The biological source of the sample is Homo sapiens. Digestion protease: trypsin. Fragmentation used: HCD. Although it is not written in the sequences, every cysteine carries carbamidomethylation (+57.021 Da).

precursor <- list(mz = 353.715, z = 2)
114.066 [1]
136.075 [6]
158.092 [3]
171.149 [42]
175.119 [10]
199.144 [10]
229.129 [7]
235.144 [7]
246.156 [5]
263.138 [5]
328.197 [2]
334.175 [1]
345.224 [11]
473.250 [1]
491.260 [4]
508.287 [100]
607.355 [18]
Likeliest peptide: VVYVAR - 0.99
Modifications: none
Share of listed intensity explained: 99%
Cleavages seen: 5 of 5
Precursor neutral mass: 705.415 Da
Residues the ladder does not order: none
Matched peaks:
136.08: immonium Y
158.09: y1-NH3
171.15: a2
175.12: y1
199.14: b2
229.13: y2-NH3
235.14: VY-CO internal
246.16: y2
263.14: VY internal
328.20: y3-NH3
334.18: YVA internal
345.22: y3
491.26: y4-NH3
508.29: y4
607.36: y5